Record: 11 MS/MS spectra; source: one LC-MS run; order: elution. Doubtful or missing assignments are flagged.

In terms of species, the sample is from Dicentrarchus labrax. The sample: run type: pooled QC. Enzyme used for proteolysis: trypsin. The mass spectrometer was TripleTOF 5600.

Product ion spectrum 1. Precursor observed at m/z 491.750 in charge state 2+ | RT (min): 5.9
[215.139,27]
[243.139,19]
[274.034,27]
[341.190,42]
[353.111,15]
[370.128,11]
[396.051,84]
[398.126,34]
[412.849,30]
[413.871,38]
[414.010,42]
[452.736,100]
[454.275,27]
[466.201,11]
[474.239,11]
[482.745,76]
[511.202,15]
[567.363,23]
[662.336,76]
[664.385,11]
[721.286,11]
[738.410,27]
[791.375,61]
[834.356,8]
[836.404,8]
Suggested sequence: EDGNILGHK
Confidence: 85%
Bonds covered: 4 of 8
Ions assigned:
y3: 341.190
y4: 454.275
y5: 567.363
b8: 836.404
y6-NH3: 664.385
b4-H2O: 398.126
p-H2O(2+): 482.745

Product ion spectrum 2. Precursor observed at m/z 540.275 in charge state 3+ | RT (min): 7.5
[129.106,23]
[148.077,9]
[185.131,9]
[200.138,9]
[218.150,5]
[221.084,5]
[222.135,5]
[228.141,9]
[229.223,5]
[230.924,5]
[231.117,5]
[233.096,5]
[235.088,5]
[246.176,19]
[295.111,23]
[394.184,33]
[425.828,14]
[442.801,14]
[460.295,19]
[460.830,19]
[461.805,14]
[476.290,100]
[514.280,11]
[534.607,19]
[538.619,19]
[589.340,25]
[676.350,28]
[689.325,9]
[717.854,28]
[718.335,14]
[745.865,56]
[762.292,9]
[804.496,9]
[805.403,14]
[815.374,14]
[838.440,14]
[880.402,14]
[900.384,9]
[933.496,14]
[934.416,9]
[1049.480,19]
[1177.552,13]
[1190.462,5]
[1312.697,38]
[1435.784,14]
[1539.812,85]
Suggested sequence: KLAEKDEEMEQIR
Confidence: 90%
Bonds covered: 7 of 12
Ions assigned:
y5: 676.350
y6: 805.403
y7: 934.416
y8: 1049.480
y9: 1177.552
y11(2+): 689.325
y12(2+): 745.865
y6-H2O(2+): 394.184
p-NH3(3+): 534.607

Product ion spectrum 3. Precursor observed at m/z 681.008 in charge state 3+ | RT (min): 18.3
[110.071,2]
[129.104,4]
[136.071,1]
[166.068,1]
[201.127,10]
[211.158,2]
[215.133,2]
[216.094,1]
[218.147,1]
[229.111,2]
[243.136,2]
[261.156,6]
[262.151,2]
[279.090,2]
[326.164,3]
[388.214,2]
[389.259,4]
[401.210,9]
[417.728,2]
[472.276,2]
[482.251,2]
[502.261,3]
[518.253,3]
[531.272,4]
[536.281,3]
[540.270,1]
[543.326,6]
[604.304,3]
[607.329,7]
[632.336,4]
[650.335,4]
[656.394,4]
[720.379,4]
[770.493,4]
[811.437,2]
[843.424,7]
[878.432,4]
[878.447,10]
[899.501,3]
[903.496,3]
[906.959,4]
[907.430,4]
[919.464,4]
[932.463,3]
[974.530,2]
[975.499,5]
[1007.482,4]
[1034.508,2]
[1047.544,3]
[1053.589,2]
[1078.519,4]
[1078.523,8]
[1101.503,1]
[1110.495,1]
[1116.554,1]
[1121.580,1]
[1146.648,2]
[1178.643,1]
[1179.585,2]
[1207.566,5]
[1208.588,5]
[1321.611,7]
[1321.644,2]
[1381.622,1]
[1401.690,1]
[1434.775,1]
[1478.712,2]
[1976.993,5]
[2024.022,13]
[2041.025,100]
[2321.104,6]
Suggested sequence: DLQHRLDEAENLAM(ox)KGGK
Confidence: 99%
Bonds covered: 11 of 17
Ions assigned:
y3: 261.156
y5: 536.281
y6: 607.329
y8(2+): 417.728
y9(2+): 482.251
y16(2+): 906.959
b5: 650.335
b7: 878.447
b8: 1007.482
b9: 1078.523
b10: 1207.566
b11: 1321.611
b16(2+): 919.464
y1-H2O: 129.104
y6-CH4SO: 543.326
b5-H2O: 632.336
a2: 201.127
imm. H: 110.071

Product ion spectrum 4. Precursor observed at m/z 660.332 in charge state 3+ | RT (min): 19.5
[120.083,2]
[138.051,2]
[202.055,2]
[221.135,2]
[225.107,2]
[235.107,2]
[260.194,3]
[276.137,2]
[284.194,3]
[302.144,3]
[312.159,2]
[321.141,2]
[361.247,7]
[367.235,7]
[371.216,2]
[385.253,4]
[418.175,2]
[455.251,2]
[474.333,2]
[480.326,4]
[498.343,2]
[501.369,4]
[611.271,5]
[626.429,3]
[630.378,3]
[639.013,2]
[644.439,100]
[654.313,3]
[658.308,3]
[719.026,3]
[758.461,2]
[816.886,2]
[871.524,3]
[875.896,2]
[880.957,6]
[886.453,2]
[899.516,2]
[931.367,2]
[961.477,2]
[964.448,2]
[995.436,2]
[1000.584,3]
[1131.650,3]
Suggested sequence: AM(ox)KDEEKMELQEIQLK
Confidence: 85%
Not ruled out: AMKDEEKM(ox)ELQEIQLK (prob. 5%)
Bonds covered: 6 of 15
Ions assigned for the leading candidate:
y2: 260.194
y5: 630.378
y7: 871.524
y8: 1000.584
y14(2+): 880.957
b10(2+): 611.271
y6-NH3(2+): 371.216

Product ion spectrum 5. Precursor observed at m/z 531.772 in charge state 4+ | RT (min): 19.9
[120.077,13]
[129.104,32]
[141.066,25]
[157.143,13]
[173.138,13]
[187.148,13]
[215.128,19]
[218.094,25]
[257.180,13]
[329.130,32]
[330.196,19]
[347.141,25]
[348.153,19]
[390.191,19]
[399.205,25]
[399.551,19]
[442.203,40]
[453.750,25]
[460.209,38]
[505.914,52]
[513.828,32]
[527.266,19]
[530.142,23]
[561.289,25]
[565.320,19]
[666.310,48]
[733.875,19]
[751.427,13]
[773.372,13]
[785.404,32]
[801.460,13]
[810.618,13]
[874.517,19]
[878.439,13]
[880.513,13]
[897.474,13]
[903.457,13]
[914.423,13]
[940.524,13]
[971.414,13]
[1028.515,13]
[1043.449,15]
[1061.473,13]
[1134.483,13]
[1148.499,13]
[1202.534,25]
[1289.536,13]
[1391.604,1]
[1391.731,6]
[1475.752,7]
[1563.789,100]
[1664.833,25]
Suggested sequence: C(pam)ATITPDEDRVTEFSLKK
Confidence: 65%
Ions assigned:
y6: 751.427
y12(2+): 733.875
y13: 1563.789
y14: 1664.833
b3: 347.141
b3-H2O: 329.130
b4-H2O: 442.203
a2: 218.094
p-H2O(4+): 527.266
imm. F: 120.077

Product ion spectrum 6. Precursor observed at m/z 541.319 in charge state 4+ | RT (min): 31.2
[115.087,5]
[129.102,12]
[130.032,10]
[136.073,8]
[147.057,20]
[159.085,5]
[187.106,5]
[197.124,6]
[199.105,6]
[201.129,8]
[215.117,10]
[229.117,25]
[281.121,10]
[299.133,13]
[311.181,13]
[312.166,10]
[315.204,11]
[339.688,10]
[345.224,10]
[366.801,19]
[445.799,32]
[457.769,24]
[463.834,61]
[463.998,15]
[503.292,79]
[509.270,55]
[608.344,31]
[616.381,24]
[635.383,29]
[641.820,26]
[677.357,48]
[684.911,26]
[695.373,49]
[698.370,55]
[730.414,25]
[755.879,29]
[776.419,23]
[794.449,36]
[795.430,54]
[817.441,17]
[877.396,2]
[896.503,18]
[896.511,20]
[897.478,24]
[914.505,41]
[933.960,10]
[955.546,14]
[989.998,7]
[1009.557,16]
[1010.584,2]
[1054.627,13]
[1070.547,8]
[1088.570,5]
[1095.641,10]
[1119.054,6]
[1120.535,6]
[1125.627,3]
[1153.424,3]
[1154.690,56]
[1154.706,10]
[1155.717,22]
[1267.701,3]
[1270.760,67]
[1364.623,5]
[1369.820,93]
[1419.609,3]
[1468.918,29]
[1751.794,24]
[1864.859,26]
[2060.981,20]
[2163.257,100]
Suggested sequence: VPTPNVSVVDLTVRLEKPAK
Confidence: 90%
Bonds covered: 7 of 19
Ions assigned:
y3: 315.204
y10: 1154.706
y11(2+): 635.383
y12(2+): 684.911
b5: 509.270
b6: 608.344
b7: 695.373
b8: 794.449
y1-H2O: 129.102
b7-H2O: 677.357
b8-H2O: 776.419
b14-H2O(2+): 730.414

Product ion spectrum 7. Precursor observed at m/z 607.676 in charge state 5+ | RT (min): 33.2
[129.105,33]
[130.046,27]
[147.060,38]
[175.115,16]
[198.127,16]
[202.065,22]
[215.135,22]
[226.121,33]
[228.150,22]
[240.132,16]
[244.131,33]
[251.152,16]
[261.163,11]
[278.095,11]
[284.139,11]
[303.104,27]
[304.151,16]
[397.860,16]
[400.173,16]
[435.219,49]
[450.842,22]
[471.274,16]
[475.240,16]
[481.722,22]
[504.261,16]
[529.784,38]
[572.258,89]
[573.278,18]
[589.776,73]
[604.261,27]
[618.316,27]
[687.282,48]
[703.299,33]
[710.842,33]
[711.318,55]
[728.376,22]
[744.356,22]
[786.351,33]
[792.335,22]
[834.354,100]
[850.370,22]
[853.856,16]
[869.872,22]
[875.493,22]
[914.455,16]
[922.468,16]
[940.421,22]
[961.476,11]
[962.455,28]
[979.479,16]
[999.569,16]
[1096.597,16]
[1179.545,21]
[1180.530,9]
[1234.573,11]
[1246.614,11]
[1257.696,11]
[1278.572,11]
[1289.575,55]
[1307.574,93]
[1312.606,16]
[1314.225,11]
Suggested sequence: DKINELHEWM(ox)C(pam)QLESEKFDHMER
Confidence: 90%
Bonds covered: 10 of 22
Ions assigned:
y4: 572.258
y5: 687.282
y6: 834.354
y7: 962.455
y7(2+): 481.722
y9(2+): 589.776
y10: 1307.574
y11(2+): 710.842
b2: 244.131
b8: 979.479
b10: 1312.606
y10-H2O: 1289.575
b2-H2O: 226.121
b8-H2O: 961.476
p-NH3(5+): 604.261
int(LH): 251.152

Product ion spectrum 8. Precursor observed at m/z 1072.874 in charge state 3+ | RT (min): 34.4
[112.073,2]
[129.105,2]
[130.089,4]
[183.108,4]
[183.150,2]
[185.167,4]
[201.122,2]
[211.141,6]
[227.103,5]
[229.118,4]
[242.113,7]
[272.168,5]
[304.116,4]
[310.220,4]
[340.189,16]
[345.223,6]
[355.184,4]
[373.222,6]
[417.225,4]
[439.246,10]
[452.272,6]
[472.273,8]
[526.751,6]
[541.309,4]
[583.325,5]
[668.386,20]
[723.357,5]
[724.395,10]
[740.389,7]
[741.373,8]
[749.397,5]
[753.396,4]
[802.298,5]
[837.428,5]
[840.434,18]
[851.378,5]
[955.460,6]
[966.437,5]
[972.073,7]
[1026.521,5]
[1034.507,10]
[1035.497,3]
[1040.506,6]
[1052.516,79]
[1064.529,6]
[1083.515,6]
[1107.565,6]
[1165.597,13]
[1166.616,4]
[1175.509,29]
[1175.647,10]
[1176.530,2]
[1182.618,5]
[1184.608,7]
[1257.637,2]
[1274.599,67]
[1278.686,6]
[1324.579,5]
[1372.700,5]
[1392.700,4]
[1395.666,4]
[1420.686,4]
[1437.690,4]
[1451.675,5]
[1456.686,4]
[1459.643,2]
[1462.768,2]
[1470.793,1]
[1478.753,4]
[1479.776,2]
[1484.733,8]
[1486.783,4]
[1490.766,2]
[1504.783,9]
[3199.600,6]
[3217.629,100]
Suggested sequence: YASIC(pam)QMHGIVPIVEPEILPDGDHDLKR
Confidence: 90%
Bonds covered: 9 of 27
Ions assigned:
y5: 668.386
y7: 840.434
y8: 955.460
y9: 1052.516
y10: 1165.597
y11: 1278.686
y13: 1504.783
b11: 1274.599
b13: 1484.733
b18(2+): 1026.521
y9-H2O: 1034.507
y9-NH3: 1035.497
y13-H2O: 1486.783
y21-NH3(2+): 1166.616
int(PEI): 340.189

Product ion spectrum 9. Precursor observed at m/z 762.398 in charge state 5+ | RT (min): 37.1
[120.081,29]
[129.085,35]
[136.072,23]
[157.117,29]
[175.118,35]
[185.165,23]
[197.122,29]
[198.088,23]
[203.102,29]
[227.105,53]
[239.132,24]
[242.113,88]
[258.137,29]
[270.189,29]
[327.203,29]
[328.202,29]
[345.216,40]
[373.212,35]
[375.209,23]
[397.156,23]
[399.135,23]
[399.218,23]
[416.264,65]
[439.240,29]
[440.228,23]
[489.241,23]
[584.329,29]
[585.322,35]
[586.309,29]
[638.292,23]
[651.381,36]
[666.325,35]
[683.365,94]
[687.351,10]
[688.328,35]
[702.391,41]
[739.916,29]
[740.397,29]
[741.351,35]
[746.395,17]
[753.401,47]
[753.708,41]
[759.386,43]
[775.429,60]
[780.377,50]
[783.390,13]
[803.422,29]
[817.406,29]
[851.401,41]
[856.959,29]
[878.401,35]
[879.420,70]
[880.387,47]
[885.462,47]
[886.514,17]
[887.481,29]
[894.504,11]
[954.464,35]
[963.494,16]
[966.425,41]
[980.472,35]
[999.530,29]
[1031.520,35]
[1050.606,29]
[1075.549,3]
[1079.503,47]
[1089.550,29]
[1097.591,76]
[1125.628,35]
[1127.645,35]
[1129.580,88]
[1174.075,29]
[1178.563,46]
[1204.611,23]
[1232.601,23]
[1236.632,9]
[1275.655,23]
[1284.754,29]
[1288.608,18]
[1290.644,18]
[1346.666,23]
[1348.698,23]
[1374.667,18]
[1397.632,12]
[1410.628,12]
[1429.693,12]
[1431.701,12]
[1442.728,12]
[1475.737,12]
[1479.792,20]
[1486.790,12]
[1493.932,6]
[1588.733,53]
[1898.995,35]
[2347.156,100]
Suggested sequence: TTGIVLDAGDGVTHNVPVYEGYALPHAIM(ox)RLDLAGR
Confidence: 90%
Bonds covered: 14 of 35
Ions assigned:
y1: 175.118
y4: 416.264
y12(2+): 683.365
y13(2+): 739.916
y14(2+): 775.429
y15(2+): 856.959
y16(2+): 885.462
y17: 1898.995
y18(2+): 1031.520
y20(2+): 1129.580
y20(3+): 753.401
b2: 203.102
b4: 373.212
b27(2+): 1374.667
b28(3+): 954.464
y12-NH3: 1348.698
y18-CH4SO(2+): 999.530
y20-CH4SO(2+): 1097.591
y24-NH3(2+): 1346.666
b3-H2O: 242.113
int(VLDA): 399.218
imm. Y: 136.072

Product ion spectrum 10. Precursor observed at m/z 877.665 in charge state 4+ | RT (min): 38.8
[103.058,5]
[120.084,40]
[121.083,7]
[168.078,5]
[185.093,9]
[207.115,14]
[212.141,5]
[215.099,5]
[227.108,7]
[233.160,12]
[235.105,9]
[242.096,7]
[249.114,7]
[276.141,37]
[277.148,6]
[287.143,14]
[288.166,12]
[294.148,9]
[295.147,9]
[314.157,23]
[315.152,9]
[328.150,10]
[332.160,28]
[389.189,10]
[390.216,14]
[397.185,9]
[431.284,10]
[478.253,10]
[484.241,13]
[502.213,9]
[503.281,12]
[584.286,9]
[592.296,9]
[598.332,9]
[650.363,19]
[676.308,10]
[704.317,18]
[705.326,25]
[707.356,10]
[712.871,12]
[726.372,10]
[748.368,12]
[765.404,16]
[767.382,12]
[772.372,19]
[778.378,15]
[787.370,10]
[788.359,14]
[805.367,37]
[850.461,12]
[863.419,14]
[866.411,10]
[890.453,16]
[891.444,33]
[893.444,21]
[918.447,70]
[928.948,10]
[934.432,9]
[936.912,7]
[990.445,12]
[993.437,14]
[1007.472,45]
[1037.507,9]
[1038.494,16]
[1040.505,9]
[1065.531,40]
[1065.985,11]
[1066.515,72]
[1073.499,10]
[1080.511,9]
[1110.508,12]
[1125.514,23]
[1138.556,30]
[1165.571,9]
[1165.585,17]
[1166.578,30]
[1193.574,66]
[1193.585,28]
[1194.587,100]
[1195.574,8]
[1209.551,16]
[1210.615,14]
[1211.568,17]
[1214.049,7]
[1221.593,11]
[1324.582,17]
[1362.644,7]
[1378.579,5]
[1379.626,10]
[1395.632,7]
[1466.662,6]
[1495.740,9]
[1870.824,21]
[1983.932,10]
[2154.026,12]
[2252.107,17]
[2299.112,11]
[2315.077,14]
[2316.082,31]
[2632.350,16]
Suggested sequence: FRC(pam)PETLFQPSFIGM(ox)ESAGIHETAYNSIM(ox)K
Confidence: 90%
Bonds covered: 11 of 29
Ions assigned:
y2: 294.148
y10: 1209.551
y13(3+): 484.241
y17: 1870.824
y18: 1983.932
y19(2+): 1065.985
y21: 2315.077
y21(3+): 772.372
b5: 704.317
b6: 805.367
b7: 918.447
b8: 1065.531
b9: 1193.574
b20: 2299.112
y12-NH3: 1362.644
y20-CH4SO: 2154.026
b6-H2O: 787.370
a7: 890.453
a9: 1165.585
int(PET): 328.150
int(PSF): 332.160
y21 isotope: 2316.082
Likely co-fragmented peptide: AYSGEKLDFNLADAMNQDFLNTR, charge 3, m/z 878.41; its peaks: y5 650.363, y7 893.444, b10 1125.514, y12 1395.632

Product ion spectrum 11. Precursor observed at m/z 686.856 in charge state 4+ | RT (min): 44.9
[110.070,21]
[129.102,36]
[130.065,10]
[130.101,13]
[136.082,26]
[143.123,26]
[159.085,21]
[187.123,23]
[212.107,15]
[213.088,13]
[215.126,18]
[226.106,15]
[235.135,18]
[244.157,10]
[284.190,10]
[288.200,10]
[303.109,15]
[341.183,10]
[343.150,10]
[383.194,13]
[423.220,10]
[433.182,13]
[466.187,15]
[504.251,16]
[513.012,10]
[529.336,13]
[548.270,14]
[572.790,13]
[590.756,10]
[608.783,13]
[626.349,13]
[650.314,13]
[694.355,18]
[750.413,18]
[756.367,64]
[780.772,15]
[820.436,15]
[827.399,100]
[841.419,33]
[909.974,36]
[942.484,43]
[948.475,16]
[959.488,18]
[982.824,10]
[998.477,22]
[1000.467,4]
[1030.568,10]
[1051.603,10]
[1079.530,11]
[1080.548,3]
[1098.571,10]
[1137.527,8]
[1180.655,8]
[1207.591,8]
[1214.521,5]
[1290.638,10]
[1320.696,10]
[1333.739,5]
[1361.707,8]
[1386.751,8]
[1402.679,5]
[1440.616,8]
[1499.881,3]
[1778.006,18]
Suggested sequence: SAIEKAGYPDKIIIGM(ox)DVAASEFFR
Confidence: 90%
Bonds covered: 7 of 24
Ions assigned:
y3(2+): 235.135
y6: 756.367
y7: 827.399
b8: 820.436
b13: 1386.751
b14(2+): 750.413
b17(2+): 909.974
b18(2+): 959.488
y24-NH3(2+): 1320.696
b4-H2O: 383.194
int(PDK): 341.183